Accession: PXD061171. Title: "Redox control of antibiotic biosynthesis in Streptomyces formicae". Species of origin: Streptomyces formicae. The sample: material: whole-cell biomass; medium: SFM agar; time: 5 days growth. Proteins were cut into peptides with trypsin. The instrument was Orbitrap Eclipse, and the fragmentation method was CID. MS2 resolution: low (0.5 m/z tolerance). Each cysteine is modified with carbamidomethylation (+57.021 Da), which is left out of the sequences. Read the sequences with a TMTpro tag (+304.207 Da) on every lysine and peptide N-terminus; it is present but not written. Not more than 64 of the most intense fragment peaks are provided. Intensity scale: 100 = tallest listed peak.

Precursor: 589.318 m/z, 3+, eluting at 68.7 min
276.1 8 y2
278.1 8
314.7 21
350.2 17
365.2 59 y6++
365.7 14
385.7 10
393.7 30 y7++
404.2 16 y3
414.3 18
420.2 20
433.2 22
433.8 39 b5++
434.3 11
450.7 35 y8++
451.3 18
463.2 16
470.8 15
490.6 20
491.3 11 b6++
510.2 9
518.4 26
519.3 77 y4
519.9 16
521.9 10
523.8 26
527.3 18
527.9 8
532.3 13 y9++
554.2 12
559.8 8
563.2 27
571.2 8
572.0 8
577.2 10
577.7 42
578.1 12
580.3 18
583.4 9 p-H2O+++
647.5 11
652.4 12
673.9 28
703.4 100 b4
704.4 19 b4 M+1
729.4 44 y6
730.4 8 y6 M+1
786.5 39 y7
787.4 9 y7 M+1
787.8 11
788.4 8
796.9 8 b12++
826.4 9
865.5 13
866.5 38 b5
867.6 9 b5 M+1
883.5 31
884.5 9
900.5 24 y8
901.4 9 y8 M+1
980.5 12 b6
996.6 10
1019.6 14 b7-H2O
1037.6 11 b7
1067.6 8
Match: VADLYNGPIDQTR [confident]
PTMs: only the fixed ones
Elemental formula: C71[13C]7H125N19[15N]2O25
Theoretical neutral mass: 1764.9331 Da
Cleavages seen: 8 of 12
Source protein: cAMP-binding proteins-catabolite gene activator and regulatory subunit of cAMP-dependent protein kinase (KY5_2744, A0A291Q809)
Location: 254-266
Protein's organism: Streptomyces formicae
Neutral mass: 1764.932 Da